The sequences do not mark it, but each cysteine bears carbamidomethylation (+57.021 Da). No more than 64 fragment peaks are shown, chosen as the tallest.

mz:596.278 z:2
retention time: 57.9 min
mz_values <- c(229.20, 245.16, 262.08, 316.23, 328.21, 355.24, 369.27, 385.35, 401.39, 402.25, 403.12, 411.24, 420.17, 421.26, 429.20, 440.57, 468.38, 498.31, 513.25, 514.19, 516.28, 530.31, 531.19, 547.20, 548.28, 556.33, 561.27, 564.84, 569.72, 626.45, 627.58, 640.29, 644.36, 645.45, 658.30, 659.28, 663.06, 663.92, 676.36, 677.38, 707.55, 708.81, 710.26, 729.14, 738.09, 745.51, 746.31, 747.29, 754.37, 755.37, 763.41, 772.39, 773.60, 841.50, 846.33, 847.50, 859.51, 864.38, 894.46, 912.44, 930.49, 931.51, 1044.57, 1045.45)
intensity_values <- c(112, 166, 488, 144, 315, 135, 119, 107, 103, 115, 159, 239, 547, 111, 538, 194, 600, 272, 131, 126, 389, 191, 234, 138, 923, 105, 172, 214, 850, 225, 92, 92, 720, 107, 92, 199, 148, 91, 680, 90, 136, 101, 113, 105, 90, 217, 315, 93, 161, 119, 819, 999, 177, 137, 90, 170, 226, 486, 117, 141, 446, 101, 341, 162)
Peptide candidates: {"LDVTSQQSANE": 0.99}
Modifications: none
Formula: C47H78N14O22
Calculated mass: 1190.5415 Da
Share of listed intensity explained: 62%
Bond coverage: 9 of 10
Protein: Uncharacterized oxidoreductase C663.09c (SPCC663.09c, Q7Z9I2)
Taxon: Schizosaccharomyces pombe
Measured neutral mass: 1190.541 Da
Order not fixed by the main ion series: L1-D2
Assigned peaks:
b(7) 772.39
y(5) 548.28
y(7) 763.41
b(6) 644.36
y(6) 676.36
y(4) 420.17
b(4) 429.20
y(2) 262.08
y(8) 864.38
b(9) 930.49
b(5) 516.28
b(10) 1044.57
b(3) 328.21
b(5)-H2O 498.31
b(4)-H2O 411.24
y(5)-NH3 531.19
b(8) 859.51
y(6)-NH3 659.28
b(10) iso1 1045.45
b(7)-H2O 754.37
b(9)-H2O 912.44
b(8)-H2O 841.50
b(2) 229.20
y(4) iso1 421.26
b(6) iso1 645.45
b(9) iso1 931.51
y(6)-H2O 658.30
y(6) iso1 677.38

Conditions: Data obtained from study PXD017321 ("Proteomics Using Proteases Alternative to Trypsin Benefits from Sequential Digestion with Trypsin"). The sample derives from Schizosaccharomyces pombe OY26. Sample details: strain: oy26; material: whole cell lysate; extract: in-gel digest with GluC. Proteins were digested with Glu-C. Mass spectrometer LTQ Orbitrap Elite, fragmentation CID. The fragment scans are low resolution (about ±0.5 m/z).